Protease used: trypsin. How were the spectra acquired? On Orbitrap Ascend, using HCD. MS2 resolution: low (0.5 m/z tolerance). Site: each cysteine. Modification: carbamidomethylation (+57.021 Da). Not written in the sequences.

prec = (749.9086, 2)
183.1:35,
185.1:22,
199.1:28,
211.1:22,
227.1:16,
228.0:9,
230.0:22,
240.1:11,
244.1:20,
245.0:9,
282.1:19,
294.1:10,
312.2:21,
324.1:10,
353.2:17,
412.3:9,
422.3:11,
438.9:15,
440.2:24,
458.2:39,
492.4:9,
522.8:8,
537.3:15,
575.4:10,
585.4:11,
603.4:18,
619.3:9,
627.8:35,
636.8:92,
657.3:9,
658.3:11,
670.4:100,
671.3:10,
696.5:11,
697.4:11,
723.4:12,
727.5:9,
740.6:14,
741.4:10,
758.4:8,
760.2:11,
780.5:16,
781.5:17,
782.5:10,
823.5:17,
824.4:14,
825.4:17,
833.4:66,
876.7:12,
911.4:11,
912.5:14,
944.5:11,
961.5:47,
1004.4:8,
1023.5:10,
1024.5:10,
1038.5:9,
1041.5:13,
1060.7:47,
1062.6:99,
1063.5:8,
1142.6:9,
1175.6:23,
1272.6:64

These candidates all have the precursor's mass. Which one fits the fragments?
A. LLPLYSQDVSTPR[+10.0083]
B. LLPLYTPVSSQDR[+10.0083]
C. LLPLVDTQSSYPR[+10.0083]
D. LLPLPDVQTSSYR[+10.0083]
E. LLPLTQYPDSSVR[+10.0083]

Pick E, LLPLTQYPDSSVR[+10.0083]. Matching the b and y ions to the spectrum gives 8 for A, 7 for B, 9 for C, 8 for D and 12 for E.

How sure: confident
Ion assignments:
670.4,y6
1062.6,y9
636.8,y11^2
833.4,y7
1272.6,y11
961.5,y8
458.2,y4
627.8,y11-H2O^2
199.1,a2
440.2,y4-H2O
1175.6,y10
185.1,y1
227.1,b2
1041.5,b9
944.5,y8-NH3
1023.5,b9-H2O
671.3,y6 M+1
324.1,b3
1063.5,y9 M+1